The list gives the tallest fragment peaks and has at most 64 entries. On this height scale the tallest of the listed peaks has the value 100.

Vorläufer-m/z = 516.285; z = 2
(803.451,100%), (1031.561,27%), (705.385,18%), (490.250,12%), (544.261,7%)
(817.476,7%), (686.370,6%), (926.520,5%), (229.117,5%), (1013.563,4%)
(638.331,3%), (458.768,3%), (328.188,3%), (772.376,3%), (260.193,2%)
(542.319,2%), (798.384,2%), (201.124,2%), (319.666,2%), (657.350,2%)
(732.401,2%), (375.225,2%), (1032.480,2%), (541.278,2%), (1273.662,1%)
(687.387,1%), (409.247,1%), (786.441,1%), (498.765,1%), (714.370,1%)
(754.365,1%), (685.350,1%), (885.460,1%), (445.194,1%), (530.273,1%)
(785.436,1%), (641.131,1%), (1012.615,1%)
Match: DLVK(+86.04)DDIK
Match probability: 0.90
Calculated monoisotopic mass: 1030.5546 Da | Explained intensity: 76% | Backbone bonds with an ion: 7 of 7 | Precursor neutral mass: 1030.555 Da | Residues the ladder does not order: none
Peak labels: y2 = 260.193, y3 = 375.225, y4 = 490.250, y6 = 803.451, y7++ = 458.768, b2 = 229.117, b3 = 328.188, b4 = 542.319, b5 = 657.350, b6 = 772.376, b7 = 885.460, y5-H2O = 686.370, y6-H2O = 785.436, b6-H2O = 754.365, a2 = 201.124, parent = 1031.561, internal K(+86.04)DD = 445.194, internal VK(+86.04)DD = 544.261

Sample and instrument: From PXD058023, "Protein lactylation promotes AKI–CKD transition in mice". Sample species: Mus musculus. Digestion protease: trypsin. Note that the instrument was timsTOF Pro. Where isotope peaks gave a fragment's charge, it was converted to its singly charged m/z.